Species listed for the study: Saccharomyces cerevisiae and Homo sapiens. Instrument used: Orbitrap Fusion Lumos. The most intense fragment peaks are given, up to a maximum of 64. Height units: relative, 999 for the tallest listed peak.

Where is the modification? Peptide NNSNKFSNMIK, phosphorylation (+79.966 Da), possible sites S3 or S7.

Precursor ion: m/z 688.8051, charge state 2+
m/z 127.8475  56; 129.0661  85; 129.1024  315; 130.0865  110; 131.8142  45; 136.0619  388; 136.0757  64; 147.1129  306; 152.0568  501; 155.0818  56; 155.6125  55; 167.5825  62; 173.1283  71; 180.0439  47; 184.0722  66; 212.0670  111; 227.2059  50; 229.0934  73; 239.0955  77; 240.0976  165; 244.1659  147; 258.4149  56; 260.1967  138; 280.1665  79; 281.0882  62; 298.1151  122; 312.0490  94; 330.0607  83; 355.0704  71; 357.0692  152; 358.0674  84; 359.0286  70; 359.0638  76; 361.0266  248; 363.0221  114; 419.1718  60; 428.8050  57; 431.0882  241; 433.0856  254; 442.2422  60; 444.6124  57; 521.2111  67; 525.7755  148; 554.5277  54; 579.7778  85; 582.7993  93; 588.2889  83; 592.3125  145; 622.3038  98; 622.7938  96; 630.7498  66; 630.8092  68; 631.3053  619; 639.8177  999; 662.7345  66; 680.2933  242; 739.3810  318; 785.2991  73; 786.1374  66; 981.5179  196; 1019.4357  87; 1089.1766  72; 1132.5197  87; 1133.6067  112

What is seen for y(5)+ at 592.3125, y(6)+ at 739.3810 and y(8)+ at 981.5179 fits S3 and does not fit S7. The modified site is S3, giving NNS[Phospho]NKFSNMIK.

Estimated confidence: high
Fragment assignments: y(1)-H2O+ 129.1024, y(1)-NH3+ 130.0865, y(1)+ 147.1129, b(2)-NH3+ 212.0670, b(2)+ 229.0934, y(2)+ 260.1967, b(3)-H3PO4+ 298.1151, y(9)-H3PO4++ 525.7755, y(10)-H3PO4++ 582.7993, y(5)+ 592.3125, prec-H3PO4++ 639.8177, prec-NH3++ 680.2933, y(6)+ 739.3810, b(6)+ 785.2991, y(8)+ 981.5179, b(9)-H3PO4+ 1019.4357, b(10)-H3PO4+ 1132.5197